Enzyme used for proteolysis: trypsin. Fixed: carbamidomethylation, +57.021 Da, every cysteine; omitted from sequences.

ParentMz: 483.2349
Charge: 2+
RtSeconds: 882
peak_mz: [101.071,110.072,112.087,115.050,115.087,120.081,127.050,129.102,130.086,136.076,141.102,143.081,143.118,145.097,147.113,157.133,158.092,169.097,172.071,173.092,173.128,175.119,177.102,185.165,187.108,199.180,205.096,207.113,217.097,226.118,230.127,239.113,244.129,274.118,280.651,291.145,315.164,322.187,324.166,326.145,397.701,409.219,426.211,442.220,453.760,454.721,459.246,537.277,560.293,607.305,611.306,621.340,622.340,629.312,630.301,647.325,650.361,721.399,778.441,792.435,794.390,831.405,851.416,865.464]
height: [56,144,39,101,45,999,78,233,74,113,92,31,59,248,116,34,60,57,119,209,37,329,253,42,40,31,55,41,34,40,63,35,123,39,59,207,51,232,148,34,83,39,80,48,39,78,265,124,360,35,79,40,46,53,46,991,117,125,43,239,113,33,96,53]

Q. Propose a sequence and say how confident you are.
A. GGGFSTHFR
Est. probability: 99%

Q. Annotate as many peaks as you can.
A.
- imm(F), 120.08
- y(5), 647.33
- y(4), 560.29
- y(1), 175.12
- y(3), 459.25
- int GF-CO, 177.10
- y(2), 322.19
- y(5)^2, 324.17
- imm(H), 110.07
- b(3), 172.07
- y(6), 794.39
- b(2), 115.05
- y(7), 851.42
- y(6)^2, 397.70
- y(7)^2, 426.21
- y(8)^2, 454.72
- y(1)-NH3, 158.09
- y(4)^2, 280.65
- int GF, 205.10
- y(5)-H2O, 629.31
- y(5)-H2O^2, 315.16
- y(3)-NH3, 442.22
- y(5)-NH3, 630.30
- imm(R-NH3), 112.09
- int TH, 239.11
- int STH, 326.15

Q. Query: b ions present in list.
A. b2 and b3.

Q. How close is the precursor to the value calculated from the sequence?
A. Referenced to the computed m/z of 483.2330, the error is +3.9 ppm.